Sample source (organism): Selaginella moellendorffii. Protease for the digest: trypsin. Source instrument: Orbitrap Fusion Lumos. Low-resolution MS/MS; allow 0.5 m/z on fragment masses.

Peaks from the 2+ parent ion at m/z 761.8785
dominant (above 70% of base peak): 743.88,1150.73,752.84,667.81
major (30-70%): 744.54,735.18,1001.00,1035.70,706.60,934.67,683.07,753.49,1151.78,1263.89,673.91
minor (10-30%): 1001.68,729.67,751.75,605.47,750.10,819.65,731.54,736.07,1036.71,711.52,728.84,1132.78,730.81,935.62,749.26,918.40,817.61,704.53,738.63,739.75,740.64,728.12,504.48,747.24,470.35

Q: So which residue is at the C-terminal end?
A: Residue: lysine (K).

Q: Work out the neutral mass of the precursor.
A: Multiplying (m/z − 1.00728) by 2 gives a neutral mass of 1521.742 Da.

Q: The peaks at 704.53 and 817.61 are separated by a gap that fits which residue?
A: A difference of 113.08 is observed; it matches leucine or isoleucine (L/I), residue mass 113.08.

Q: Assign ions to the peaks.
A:
504.48  y4
605.47  y5 +T
706.60  y6 +T
819.65  y7 +L
934.67  y8 +D
1035.70  y9 +T
1150.73  y10 +D
1263.89  y11 +L
683.07  y12 2+ +T
704.53  b7
817.61  b8 +L
1132.78  y10-H2O
470.35  b5-H2O
1001.68  b10-H2O
752.84  prec-H2O 2+
935.62  y8 iso1
1036.71  y9 iso1
1151.78  y10 iso1

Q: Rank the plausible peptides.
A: GTTLDTDLTTEDLK, 99%

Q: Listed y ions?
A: y4, y5, y6, y7, y8, y9, y10, y11 and y12.

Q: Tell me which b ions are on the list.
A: b7 and b8.

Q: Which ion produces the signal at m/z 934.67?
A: The peak at m/z 934.67 is the ion y8, which here means the last 8 residues (DLTTEDLK), charge 1+.